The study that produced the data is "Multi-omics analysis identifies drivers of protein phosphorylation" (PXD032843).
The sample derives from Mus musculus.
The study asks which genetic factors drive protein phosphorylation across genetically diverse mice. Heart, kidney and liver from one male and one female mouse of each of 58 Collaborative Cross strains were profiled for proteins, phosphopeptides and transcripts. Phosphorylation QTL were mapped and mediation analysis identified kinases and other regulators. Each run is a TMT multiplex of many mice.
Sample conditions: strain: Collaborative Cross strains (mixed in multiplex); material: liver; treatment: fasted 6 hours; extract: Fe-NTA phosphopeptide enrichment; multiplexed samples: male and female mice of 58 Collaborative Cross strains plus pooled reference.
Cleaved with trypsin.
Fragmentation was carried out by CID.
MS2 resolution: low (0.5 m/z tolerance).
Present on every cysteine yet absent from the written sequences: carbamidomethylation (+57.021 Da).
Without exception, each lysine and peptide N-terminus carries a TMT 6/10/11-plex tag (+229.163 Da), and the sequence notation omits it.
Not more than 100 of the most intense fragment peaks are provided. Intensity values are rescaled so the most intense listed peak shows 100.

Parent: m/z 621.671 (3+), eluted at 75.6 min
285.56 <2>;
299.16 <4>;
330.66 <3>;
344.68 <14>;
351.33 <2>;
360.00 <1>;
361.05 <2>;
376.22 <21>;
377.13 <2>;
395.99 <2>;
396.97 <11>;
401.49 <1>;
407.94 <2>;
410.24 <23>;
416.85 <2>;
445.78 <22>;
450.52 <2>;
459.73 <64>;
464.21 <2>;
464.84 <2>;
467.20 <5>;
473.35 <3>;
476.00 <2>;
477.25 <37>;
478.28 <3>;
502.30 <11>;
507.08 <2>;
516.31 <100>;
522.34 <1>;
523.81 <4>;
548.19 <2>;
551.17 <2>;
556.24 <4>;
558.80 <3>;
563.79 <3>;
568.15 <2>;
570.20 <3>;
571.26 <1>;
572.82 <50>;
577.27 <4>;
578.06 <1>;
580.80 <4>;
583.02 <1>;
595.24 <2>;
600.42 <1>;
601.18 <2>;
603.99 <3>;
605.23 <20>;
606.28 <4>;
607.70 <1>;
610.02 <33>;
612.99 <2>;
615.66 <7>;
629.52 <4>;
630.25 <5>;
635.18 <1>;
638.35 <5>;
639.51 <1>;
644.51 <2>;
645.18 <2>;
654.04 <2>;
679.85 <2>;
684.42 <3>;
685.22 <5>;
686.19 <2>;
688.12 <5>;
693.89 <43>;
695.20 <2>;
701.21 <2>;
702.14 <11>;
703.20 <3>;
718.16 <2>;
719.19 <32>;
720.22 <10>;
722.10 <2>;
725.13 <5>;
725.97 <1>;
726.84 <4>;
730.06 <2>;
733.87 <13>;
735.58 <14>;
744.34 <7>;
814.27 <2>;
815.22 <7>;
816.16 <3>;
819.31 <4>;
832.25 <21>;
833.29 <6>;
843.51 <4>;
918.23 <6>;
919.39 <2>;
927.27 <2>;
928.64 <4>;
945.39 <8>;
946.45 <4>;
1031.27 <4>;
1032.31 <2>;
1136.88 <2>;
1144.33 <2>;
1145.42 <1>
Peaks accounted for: [(376.22, "y1"), (477.25, "y2"), (605.23, "y3"), (719.19, "y4"), (832.25, "y5"), (945.39, "y6"), (473.35, "y6²⁺"), (733.87, "y11²⁺"), (396.97, "b1"), (688.12, "b4"), (344.68, "b4²⁺"), (819.31, "b5"), (410.24, "b5²⁺"), (918.23, "b6"), (459.73, "b6²⁺"), (1031.27, "b7"), (516.31, "b7²⁺"), (1144.33, "b8"), (572.82, "b8²⁺"), (693.89, "b10²⁺"), (744.34, "b11²⁺"), (701.21, "y4-H2O"), (702.14, "y4-NH3"), (395.99, "b2-H3PO4"), (476.00, "b2-H2O"), (467.20, "b7-H3PO4²⁺"), (523.81, "b8-H3PO4²⁺"), (580.80, "b9-H3PO4²⁺"), (695.20, "b11-H3PO4²⁺"), (735.58, "b11-H2O²⁺ or b11-NH3²⁺"), (377.13, "y1 13C"), (478.28, "y2 13C"), (606.28, "y3 13C"), (703.20, "y4-NH3 13C"), (720.22, "y4 13C"), (833.29, "y5 13C"), (919.39, "b6 13C"), (946.45, "y6 13C"), (1032.31, "b7 13C"), (1145.42, "b8 13C")]
Match: S(ph)PGHMVILNQTK [confident, 99%]
PTMs: phosphorylation on S1
Elemental formula: C73[13C]8H138N19[15N]2O24PS
Theoretical neutral mass: 1861.9891 Da
Explained intensity: 73%
Bonds covered: 9 of 11
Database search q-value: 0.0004
Protein match: SAFB-like transcription modulator (Sltm, Q8CH25)
Residues: 552-563
Taxon: Mus musculus
Precursor neutral mass: 1861.991 Da